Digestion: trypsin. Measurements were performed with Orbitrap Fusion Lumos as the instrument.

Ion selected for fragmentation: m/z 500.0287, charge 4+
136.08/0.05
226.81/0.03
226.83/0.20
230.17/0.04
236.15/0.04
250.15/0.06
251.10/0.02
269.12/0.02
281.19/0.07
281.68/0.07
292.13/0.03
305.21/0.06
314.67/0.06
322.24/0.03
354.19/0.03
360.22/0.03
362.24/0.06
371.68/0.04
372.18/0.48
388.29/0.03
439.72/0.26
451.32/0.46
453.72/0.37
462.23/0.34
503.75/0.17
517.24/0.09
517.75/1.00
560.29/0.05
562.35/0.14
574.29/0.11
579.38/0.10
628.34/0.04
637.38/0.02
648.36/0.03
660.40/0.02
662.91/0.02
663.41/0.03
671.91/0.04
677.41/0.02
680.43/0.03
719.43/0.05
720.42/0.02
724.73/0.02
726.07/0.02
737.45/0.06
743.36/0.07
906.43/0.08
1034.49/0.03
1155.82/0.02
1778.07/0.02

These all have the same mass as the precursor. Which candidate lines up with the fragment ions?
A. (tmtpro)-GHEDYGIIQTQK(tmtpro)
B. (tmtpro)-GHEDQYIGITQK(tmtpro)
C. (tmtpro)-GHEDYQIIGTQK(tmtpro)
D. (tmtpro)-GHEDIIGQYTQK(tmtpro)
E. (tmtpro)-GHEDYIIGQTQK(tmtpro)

Candidate C. Matches (b and y ions) = 11 for A, 12 for B, 15 for C, 9 for D and 11 for E.

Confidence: almost certain, 99%
Annotation: 451.32: y1 | 579.38: y2 | 680.43: y3 | 737.45: y4 | 362.24: b1 | 250.15: b2^2+ | 628.34: b3 | 314.67: b3^2+ | 743.36: b4 | 372.18: b4^2+ | 906.43: b5 | 453.72: b5^2+ | 1034.49: b6 | 517.75: b6^2+ | 574.29: b7^2+ | 562.35: y2-NH3 | 281.68: y2-NH3^2+ | 719.43: y4-H2O | 720.42: y4-NH3 | 360.22: y4-H2O^2+ | 292.13: internal YQ | 136.08: Imm-Y | 305.21: tag ion